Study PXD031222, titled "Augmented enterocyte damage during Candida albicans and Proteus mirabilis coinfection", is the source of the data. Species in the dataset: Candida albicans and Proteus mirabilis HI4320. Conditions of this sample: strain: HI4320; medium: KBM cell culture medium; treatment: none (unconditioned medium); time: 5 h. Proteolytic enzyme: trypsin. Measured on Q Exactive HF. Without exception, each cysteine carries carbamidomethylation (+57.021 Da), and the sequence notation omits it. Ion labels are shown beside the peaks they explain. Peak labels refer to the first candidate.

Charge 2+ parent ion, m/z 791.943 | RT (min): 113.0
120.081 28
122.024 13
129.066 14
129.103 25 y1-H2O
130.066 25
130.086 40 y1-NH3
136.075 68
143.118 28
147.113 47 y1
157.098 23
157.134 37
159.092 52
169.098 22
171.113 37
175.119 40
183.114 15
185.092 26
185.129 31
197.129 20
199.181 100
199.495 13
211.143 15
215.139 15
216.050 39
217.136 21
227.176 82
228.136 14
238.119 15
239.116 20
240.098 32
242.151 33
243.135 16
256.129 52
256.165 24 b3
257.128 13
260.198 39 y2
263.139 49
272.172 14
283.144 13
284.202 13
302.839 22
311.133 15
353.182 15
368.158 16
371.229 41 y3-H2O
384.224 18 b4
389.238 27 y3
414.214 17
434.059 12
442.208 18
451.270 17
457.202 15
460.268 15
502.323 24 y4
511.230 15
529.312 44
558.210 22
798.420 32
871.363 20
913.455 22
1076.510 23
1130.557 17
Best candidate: AALQQAEQQLIELK (prob. 0.90)
PTMs: none; Elemental formula: C69H119N19O23; Explained intensity: 17%; Neutral mass: 1581.871 Da